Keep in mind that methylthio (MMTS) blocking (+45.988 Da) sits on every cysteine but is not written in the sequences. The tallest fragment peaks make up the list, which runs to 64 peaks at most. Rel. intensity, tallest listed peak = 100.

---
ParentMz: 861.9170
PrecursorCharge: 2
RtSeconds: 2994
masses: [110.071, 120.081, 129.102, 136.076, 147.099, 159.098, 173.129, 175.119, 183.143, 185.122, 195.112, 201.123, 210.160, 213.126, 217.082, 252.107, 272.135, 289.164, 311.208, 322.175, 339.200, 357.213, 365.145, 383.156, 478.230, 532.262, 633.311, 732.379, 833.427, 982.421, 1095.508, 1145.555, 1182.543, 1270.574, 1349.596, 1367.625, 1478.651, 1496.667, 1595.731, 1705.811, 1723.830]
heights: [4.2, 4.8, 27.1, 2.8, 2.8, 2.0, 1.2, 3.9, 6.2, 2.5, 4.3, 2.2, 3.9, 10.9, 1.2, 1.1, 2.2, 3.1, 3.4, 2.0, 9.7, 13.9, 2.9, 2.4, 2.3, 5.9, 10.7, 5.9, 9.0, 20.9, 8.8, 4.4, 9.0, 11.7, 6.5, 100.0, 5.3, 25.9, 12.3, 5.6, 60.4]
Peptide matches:
* KVEPSSLCTVTGWGGR | near certain, 99%
Modifications: only the fixed ones | Calculated mass: 1721.8229 Da | Precursor mass error: -2.0 ppm | Share of listed intensity explained: 28% | Bonds covered: 10 of 15 | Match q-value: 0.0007 | Precursor neutral mass: 1721.819 Da | Specificity: one end was not made by the enzyme | Order not fixed by the main ion series: K1-E3, P4-S5, G12-W13
Fragment matches: 982.421 [y9]; 357.213 [b3]; 633.311 [y6]; 339.200 [b3-H2O]; 1182.543 [y11]; 833.427 [y8]; 1095.508 [y10]; 1349.596 [y13-NH3]; 732.379 [y7]; 532.262 [y5]; 1478.651 [y14-NH3]; 175.119 [y1]; 210.160 [b2-H2O]; 289.164 [y3]; 272.135 [y3-NH3]

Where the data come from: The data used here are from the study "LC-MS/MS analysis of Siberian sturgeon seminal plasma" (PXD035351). The sample under study is from Acipenser baerii. Sample conditions: material: seminal plasma; treatment: LH-RH injection. The enzyme used for digestion was trypsin. Instrument: Orbitrap Exploris 480.